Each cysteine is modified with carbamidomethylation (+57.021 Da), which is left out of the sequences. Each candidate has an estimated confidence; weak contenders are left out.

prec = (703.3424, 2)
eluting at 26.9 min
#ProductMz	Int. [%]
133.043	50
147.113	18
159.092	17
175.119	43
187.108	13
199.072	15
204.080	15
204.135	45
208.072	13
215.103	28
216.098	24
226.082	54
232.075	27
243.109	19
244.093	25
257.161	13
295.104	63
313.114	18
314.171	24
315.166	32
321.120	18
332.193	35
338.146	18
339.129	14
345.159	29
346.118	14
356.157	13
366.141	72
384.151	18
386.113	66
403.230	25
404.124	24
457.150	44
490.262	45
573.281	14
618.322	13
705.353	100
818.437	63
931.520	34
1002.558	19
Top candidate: ENCALLSQSAQGK
How sure: 0.99
PTMs: only the fixed ones
Chemical formula: C56H96N18O22S
Bonds covered: 11 of 12
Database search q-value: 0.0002
Organism: Equus caballus
What each peak is: 133.043 is imm C(cam), 147.113 is y(1), 187.108 is y(2)-NH3, 204.080 is internal CA-CO, 204.135 is y(2), 216.098 is a(2), 226.082 is b(2)-H2O, 232.075 is internal CA, 244.093 is b(2), 315.166 is y(3)-NH3, 332.193 is y(3), 345.159 is internal CAL, 346.118 is internal NCA, 386.113 is b(3)-H2O, 403.230 is y(4), 404.124 is b(3), 457.150 is b(4)-H2O, 490.262 is y(5), 573.281 is y(11)-NH3^2, 618.322 is y(6), 705.353 is y(7), 818.437 is y(8), 931.520 is y(9), 1002.558 is y(10)

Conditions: The material is from Equus caballus. Recorded for this sample: material: synovial fluid; health: osteoarthritis; extract: ProteoMiner low-abundance protein enrichment, on-bead tryptic digest. Protease: trypsin. The peptides were measured on Q Exactive.